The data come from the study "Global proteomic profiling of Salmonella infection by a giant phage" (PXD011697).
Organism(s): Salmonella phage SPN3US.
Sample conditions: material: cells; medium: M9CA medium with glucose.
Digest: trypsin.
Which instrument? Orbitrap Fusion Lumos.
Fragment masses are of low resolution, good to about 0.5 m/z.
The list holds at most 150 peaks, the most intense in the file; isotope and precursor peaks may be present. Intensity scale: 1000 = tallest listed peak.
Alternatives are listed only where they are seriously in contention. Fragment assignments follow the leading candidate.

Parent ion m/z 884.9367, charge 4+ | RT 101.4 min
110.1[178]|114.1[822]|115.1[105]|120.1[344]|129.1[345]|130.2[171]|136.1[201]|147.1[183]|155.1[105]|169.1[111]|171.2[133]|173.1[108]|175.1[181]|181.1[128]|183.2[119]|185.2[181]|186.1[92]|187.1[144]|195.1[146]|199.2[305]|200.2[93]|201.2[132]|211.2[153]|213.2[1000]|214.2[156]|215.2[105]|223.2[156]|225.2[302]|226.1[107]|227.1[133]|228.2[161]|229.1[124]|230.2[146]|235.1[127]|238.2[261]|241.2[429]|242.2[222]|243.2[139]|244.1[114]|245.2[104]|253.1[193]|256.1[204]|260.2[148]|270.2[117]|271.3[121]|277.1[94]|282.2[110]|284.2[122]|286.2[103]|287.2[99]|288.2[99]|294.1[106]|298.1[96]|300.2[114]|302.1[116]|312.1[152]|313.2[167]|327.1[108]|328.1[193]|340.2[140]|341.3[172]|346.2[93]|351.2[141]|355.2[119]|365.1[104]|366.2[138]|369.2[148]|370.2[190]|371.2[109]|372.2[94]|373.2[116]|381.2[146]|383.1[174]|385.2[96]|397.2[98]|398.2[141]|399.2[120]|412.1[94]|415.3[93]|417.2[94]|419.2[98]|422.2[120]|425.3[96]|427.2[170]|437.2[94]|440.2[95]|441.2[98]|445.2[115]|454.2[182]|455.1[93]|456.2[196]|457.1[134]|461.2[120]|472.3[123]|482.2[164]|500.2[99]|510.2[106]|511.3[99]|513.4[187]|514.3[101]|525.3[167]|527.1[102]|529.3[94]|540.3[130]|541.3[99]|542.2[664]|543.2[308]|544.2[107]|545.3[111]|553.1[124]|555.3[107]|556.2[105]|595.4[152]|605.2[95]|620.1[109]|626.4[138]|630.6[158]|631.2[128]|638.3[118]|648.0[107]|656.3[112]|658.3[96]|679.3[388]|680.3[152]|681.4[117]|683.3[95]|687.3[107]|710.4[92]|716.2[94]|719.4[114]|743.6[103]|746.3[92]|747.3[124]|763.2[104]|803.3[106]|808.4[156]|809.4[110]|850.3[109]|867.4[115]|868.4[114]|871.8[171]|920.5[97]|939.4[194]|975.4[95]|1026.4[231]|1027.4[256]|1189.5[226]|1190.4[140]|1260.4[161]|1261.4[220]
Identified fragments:
175.1,y1
445.2,y5
542.2,y6
679.3,y7
808.4,y8
939.4,y9
1026.4,y10
1189.5,y11
1260.4,y12
241.2,b2
427.2,b4
656.3,b6
803.3,b7
975.4,b17(2+)
525.3,y6-NH3
510.2,b5-H2O
638.3,b6-H2O
114.1,a1
213.2,a2
370.2,b3 or y4-H2O
120.1,imm F
136.1,imm Y
543.2,y6 M+1
680.3,y7 M+1
1190.4,y11 M+1
Likeliest peptide: [+42.0106]-VVEGTQFEC[+57.0215]LKDTFVGPTLIAYSMEHPGAAAR (uncertain, 40%)
Neutral mass: 3535.718 Da